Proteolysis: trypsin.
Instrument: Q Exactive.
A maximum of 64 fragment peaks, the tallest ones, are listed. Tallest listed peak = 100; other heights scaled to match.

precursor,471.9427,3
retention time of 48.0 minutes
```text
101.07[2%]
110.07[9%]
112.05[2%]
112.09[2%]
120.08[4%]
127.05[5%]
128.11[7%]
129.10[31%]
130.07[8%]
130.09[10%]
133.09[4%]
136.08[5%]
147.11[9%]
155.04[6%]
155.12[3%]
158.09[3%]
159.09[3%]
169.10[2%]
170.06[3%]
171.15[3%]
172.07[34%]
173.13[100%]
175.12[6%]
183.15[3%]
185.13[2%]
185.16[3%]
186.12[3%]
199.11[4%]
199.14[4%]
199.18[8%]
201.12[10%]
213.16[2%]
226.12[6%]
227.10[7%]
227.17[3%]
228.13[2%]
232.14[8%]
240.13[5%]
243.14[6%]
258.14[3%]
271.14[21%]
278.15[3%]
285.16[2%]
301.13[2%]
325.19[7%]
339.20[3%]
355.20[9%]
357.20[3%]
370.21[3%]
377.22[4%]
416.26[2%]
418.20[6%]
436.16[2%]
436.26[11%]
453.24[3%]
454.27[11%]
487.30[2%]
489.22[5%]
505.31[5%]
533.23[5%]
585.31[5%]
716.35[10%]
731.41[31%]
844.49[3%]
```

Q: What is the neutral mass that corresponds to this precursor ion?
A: 1412.806 Da, i.e. (m/z − 1.00728) × 3.

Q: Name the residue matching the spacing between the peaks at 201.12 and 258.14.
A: The gap is 57.02, which matches glycine (G), residue mass 57.02.

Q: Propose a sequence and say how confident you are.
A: SLGNVVIPEKVMK, probability 0.99

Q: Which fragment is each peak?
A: y1 = 147.11, y2 = 278.15, y3 = 377.22, y4 = 505.31, y6 = 731.41, y7 = 844.49, b2 = 201.12, b3 = 258.14, y1-H2O = 129.10, y1-NH3 = 130.09, y6-H2O 2+ = 357.20, b3-H2O = 240.13, b5-H2O = 453.24, a2 = 173.13, internal-GNV = 271.14, internal-LGN = 285.16, internal-PEK = 355.20, internal-GNVV = 370.21, internal-PEKV = 454.27, internal-PEKVM = 585.31

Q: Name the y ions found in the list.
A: y1, y2, y3, y4, y6 and y7.